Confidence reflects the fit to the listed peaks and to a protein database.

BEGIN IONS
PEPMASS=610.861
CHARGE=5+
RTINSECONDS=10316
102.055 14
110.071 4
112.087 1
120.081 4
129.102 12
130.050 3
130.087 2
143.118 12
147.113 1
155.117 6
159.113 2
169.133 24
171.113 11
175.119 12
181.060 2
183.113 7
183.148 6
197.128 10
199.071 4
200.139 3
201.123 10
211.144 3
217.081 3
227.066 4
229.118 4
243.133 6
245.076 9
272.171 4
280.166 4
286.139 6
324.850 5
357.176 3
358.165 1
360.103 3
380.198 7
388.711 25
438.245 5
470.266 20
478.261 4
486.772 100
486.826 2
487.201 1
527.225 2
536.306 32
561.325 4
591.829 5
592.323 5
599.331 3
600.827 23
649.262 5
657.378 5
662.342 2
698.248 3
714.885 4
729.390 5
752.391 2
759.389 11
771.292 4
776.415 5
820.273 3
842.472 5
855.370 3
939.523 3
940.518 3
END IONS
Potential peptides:
  VADAKGDS(+79.97)ES(+79.97)EEDEDLEVPVPSRFNR, probability 0.99
PTMs: phosphorylation on S8 and phosphorylation on S10
Chemical formula: C120H190N34O55P2
Calculated mass: 3049.2591 Da
Bond coverage: 10 of 25
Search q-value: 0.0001
Source protein: cAMP-dependent protein kinase type II-alpha regulatory subunit (PRKAR2A, P13861)
Protein's organism: Homo sapiens
Precursor neutral mass: 3049.269 Da
Residues the ladder does not order: V1-A2, K5-E14, D15-L16, P21-N25
Fragment assignments: imm(E) at 102.055 | imm(R-NH3) at 112.087 | imm(F) at 120.081 | a2 at 143.118 | internal VP-CO at 169.133 | b2 at 171.113 | y1 at 175.119 | internal VP at 197.128 | internal AK at 200.139 | internal DL-CO at 201.123 | internal ED-CO at 217.081 | internal ED-H2O at 227.066 | internal DL at 229.118 | internal LE at 243.133 | internal ED at 245.076 | b3 at 286.139 | y8^3+ at 324.850 | b4 at 357.176 | internal DED at 360.103 | y6-NH3^2+ at 380.198 | y6^2+ at 388.711 | y7^2+ at 438.245 | y8-NH3^2+ at 478.261 | y8^2+ at 486.772 | internal EDLE at 487.201 | y9^2+ at 536.306 | y10^2+ at 600.827 | y5-NH3 at 662.342 | b13-H3PO4^2+ at 698.248 | y12^2+ at 714.885 | y6-NH3 at 759.389 | y6 at 776.415

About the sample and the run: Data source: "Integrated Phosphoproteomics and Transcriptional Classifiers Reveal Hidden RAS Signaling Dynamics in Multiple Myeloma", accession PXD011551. Biological source: Homo sapiens. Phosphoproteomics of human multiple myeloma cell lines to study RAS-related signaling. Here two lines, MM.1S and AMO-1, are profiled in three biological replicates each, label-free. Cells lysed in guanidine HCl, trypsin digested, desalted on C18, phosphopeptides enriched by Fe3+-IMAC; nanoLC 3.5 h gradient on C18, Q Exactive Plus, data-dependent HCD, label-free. Conditions of this sample: health: multiple myeloma; strain: AMO-1; extract: phosphopeptide enrichment (Fe3+-IMAC). Proteins were subjected to digestion with trypsin. These are HCD spectra acquired on Q Exactive Plus.